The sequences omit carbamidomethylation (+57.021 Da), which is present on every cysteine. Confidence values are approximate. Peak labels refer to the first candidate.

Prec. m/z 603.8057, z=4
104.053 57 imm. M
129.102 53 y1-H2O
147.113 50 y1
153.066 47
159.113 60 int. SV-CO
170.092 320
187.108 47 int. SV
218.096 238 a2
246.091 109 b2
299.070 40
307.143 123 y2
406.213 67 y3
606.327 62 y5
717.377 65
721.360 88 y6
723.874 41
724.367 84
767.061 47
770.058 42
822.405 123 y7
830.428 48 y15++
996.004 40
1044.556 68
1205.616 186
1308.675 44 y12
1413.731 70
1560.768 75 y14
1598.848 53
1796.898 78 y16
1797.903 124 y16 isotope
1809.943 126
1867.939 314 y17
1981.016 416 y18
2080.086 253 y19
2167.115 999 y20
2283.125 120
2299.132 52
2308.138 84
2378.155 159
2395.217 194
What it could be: {"NMSVIAHVDHGKSTLTDSLVCK": "very high, 99%"}
Elemental formula: C101H170N30O34S2 | Calculated mass: 2411.1937 Da | Precursor error: -0.0 ppm | Matched intensity: 65% | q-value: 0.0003 | Species: Homo sapiens | Observed mass: 2411.194 Da

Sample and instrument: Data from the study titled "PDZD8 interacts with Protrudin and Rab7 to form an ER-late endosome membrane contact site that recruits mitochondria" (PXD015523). The sample is from Homo sapiens. Experimental condition: strain: HCT116; material: cells; treatment: DSP crosslinking; extract: immunoprecipitation, on-bead tryptic digest. The protease used was trypsin. The spectra were recorded on Q Exactive Plus. Where isotope peaks gave a fragment's charge, it was converted to its singly charged m/z.